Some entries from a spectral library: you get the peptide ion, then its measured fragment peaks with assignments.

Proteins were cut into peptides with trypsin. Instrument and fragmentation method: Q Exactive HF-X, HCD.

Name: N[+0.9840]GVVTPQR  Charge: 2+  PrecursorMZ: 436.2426
101.073: 874 "Imm-Q" / 110.073: 2534 / 112.089: 1655 "Imm-R-17" / 120.082: 853 / 129.104: 10000 / 130.088: 1145 / 136.064: 1088 / 136.077: 1322 / 142.124: 954 / 147.114: 2192
169.100: 804 / 173.058: 1404 "b_2" / 173.131: 2561 / 175.121: 3535 "y_1" / 185.167: 1531 / 187.146: 2834 / 195.090: 718 / 201.126: 1154 / 212.143: 723 / 214.643: 1863
215.142: 2118 / 226.122: 980 / 230.153: 1805 / 244.133: 1748 "a_3" / 248.163: 1367 / 267.120: 1009 / 272.127: 3364 "b_3" / 282.185: 808 / 321.692: 2010 / 329.222: 1104
330.163: 719 / 335.837: 747 / 338.187: 848 / 356.697: 1029 / 379.749: 1122 / 400.235: 3127 "y_3" / 409.225: 1259 / 411.250: 791 / 446.214: 991 / 446.279: 2145
454.728: 1875 / 457.256: 928 / 484.267: 1296 / 496.258: 3672 / 501.284: 5195 "y_4" / 503.253: 961 / 511.332: 865 / 511.767: 947 / 529.341: 8315 / 536.255: 1414
547.262: 841 / 548.266: 1578 / 549.262: 844 / 557.777: 914 / 567.281: 1124 / 575.323: 728 / 582.340: 839 "y_5-18" / 600.354: 9458 "y_5" / 609.345: 970 / 646.329: 955
657.438: 3464 / 659.355: 1498 / 757.407: 1648 / 758.499: 2114
Probability correct: 98%

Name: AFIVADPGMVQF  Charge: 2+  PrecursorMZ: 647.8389
101.073: 1639 "Imm-Q" / 104.055: 2830 "Imm-M" / 120.082: 10000 "Imm-F" / 129.104: 2423 / 141.104: 1178 / 147.114: 2191 / 159.094: 2566 / 166.088: 4922 "y_1" / 185.167: 1641 / 187.146: 4302
191.120: 4932 "a_2" / 200.204: 1611 / 201.090: 3298 / 201.126: 3323 / 203.124: 1959 / 215.143: 1100 / 217.085: 2264 / 219.116: 8706 "b_2" / 228.138: 3689 / 231.117: 2891
233.169: 1707 / 261.094: 1549 / 261.162: 2292 / 270.112: 1335 "int DPG" / 276.138: 4512 "y_2-18" / 277.121: 4846 "y_2-17" / 286.123: 1311 "int PGM" / 287.180: 1118 / 288.123: 2532 / 294.148: 3740 "y_2"
300.175: 1952 / 300.940: 8848 / 316.118: 2917 / 330.188: 1892 / 332.131: 3687 / 332.202: 6699 "b_3" / 348.197: 3171 / 357.200: 1389 / 369.197: 3923 / 385.195: 3206 "int PGMV"
387.202: 2585 / 399.156: 1174 / 417.165: 4185 / 418.598: 1854 / 418.656: 1116 / 431.270: 1682 "b_4" / 471.213: 1227 / 472.208: 1742 / 500.223: 2097 / 513.257: 2578 "int PGMVQ"
516.248: 1205 / 530.198: 1694 / 548.208: 3325 / 571.261: 2649 / 617.332: 2037 "b_6" / 627.320: 1135 / 629.265: 1566 / 629.370: 1464 / 670.329: 1311 / 678.338: 4570 "y_6"
740.400: 1161 / 771.409: 1353 "b_8" / 902.453: 2683 "b_9" / 1082.560: 1790
Probability correct: 99%